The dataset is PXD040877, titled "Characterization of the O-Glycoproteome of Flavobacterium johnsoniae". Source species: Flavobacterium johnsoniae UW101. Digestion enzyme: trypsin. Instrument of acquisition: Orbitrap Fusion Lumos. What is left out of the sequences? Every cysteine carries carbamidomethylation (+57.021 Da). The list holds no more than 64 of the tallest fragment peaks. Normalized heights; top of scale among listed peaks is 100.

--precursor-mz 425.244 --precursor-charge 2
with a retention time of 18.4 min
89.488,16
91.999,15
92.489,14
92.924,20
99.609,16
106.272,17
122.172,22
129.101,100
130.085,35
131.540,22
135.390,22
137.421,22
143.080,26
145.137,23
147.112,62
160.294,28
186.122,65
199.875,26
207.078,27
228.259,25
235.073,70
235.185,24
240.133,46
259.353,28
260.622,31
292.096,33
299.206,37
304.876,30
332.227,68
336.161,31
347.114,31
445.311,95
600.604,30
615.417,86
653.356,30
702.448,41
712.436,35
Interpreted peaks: 147.112 -> y1 | 332.227 -> y3 | 445.311 -> y4 | 615.417 -> y6 | 702.448 -> y7 | 235.073 -> b2 | 292.096 -> b3 | 129.101 -> y1-H2O | 130.085 -> y1-NH3 | 207.078 -> a2 | 299.206 -> int(IGK)
ID: M[+15.9949]SGLIGKK
Estimated probability: 0.99
Chemical formula: C36H68N10O11S
Monoisotopic mass: 848.4790 Da
Bond coverage: 6 of 7
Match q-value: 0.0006
Protein: Large ribosomal subunit protein uL3 (rplC, A5FMY1)
Protein positions: 1-8
Protein's organism: Flavobacterium johnsoniae
Neutral mass: 848.473 Da